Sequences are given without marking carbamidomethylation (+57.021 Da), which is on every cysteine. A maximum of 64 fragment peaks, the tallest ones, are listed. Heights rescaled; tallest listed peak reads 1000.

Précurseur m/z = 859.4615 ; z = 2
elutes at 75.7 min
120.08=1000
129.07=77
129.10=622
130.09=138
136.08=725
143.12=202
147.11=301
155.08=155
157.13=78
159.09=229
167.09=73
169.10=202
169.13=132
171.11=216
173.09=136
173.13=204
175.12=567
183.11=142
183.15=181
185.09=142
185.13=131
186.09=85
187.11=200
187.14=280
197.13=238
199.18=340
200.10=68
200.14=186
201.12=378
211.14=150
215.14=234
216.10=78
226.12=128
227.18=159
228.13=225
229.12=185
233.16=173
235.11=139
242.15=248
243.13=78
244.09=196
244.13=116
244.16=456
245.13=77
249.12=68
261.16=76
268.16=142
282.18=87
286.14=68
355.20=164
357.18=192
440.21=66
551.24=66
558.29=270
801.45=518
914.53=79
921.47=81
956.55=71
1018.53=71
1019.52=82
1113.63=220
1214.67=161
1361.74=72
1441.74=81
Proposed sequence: LGADFTAQLPALFEPK
Conf.: very high, 99%
Calculated monoisotopic mass: 1716.9087 Da
Intensity explained: 40%
Bond coverage: 9 of 15
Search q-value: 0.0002
Source protein: Conserved oligomeric Golgi complex subunit 8 (PHATRDRAFT_43008, B7FQB5)
Stretches of unproven order: L1-G2, A7-Q8, P10-E14
What each peak is: y1 +K = 147.11; y2 +P = 244.16; y7 = 801.45; y8 +L = 914.53; y10 +AQ = 1113.63; y11 +T = 1214.67; y12 +F = 1361.74; b2 +LG = 171.11; b3 +A = 242.15; b4 +D = 357.18; y1-H2O = 129.10; y1-NH3 = 130.09; y3-H2O = 355.20; a2 = 143.12; internal-GAD = 244.09; internal-LPA = 282.18; internal-PALFE = 558.29; imm. F = 120.08

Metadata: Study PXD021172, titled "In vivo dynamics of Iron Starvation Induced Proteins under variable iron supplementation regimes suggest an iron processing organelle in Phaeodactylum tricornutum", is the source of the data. Sampled organism(s): Phaeodactylum tricornutum. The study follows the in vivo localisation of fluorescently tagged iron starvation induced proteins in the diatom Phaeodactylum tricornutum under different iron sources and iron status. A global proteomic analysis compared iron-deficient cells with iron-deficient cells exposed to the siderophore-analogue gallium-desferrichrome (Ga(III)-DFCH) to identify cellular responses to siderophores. Sample details: material: cells. Digest: trypsin. Instrument of acquisition: Q Exactive Plus.